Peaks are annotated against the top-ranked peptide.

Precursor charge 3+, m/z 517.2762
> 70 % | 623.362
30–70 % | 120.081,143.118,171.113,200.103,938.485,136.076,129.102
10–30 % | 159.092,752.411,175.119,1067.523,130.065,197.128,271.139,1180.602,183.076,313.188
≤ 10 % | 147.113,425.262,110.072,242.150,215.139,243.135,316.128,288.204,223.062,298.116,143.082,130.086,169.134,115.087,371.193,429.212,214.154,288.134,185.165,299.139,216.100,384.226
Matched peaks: 623.362 [y5], 143.118 [a2], 171.113 [b2], 200.103 [internal AQ], 938.485 [y7], 159.092 [Imm-W], 752.411 [y6], 175.119 [y1], 1067.523 [y8], 271.139 [internal AAQ], 1180.602 [y9], 313.188 [internal AQL], 425.262 [y3], 110.072 [Imm-H], 242.150 [b3], 215.139 [internal LE-CO], 243.135 [internal LE], 316.128 [internal EW], 288.204 [y2], 143.082 [internal AA], 115.087 [internal AA-CO], 371.193 [internal QLE], 429.212 [internal LEW], 214.154 [a3], 288.134 [internal EW-CO], 384.226 [internal AAQL]
What it could be:
* VAAQLEWEPTHLR: 99%
PTMs: none | Calculated monoisotopic mass: 1548.8049 Da | Precursor error: +1.2 ppm | Bonds covered: 10 of 12

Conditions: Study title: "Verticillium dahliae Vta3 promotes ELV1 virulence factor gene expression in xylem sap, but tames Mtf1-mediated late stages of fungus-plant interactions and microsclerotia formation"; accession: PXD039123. The sample under study is from Verticillium dahliae JR2. Experimental condition: strain: JR2; material: mycelium; medium: potato dextrose medium; time: 5 days growth; extract: GFP-Trap pull-down eluate. The proteins were cleaved with trypsin. Instrument of acquisition: Q Exactive HF. Multiply charged fragments may be listed at their singly charged m/z, since the data were charge-deconvoluted.